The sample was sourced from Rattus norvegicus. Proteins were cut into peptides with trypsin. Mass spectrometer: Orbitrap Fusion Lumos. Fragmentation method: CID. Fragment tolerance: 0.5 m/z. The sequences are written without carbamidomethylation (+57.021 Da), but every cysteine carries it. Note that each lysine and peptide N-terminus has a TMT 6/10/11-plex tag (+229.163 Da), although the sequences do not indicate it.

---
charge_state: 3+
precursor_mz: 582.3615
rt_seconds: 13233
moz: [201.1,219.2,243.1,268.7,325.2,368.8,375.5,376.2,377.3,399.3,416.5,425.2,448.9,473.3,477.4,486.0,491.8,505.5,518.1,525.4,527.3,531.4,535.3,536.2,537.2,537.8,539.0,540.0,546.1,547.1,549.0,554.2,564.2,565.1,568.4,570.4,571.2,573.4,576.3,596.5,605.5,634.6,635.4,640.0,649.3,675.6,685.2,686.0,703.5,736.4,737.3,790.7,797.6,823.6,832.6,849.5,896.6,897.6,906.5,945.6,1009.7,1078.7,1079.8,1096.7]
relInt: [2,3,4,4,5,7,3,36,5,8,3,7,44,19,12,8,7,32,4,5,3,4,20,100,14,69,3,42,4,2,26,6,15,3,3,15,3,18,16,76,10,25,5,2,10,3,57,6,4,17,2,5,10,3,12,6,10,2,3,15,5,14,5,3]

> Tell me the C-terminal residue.
The residue is lysine (K).

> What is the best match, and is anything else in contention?
LININVLSICK
Est. probability: 99%

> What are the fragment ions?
{"y2²⁺": 268.7, "y3²⁺": 325.2, "y4²⁺": 368.8, "y1": 376.2, "y1 13C": 377.3, "b5²⁺": 399.3, "y5²⁺": 425.2, "b6²⁺": 448.9, "b7²⁺": 505.5, "y2": 536.2, "y2 13C": 537.2, "b8-H2O²⁺": 540.0, "b8²⁺": 549.0, "b3": 570.4, "parent-H2O³⁺": 576.3, "b9-H2O²⁺": 596.5, "b9²⁺": 605.5, "y3": 649.3, "b10²⁺": 685.2, "y4": 736.4, "y4 13C": 737.3, "b5": 797.6, "y5": 849.5, "b6": 896.6, "b6 13C": 897.6, "b7": 1009.7, "b8-H2O": 1078.7, "b8-H2O 13C": 1079.8, "b8": 1096.7}

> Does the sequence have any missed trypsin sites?
No, none.

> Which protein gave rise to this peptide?
Very-long-chain 3-oxoacyl-CoA reductase (Hsd17b12, Q6P7R8), residues 157 to 167.

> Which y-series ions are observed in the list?
y1, y2, y3, y4 and y5.

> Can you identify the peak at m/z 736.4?
m/z 736.4 = y4; the last 4 residues (SICK), charge 1+.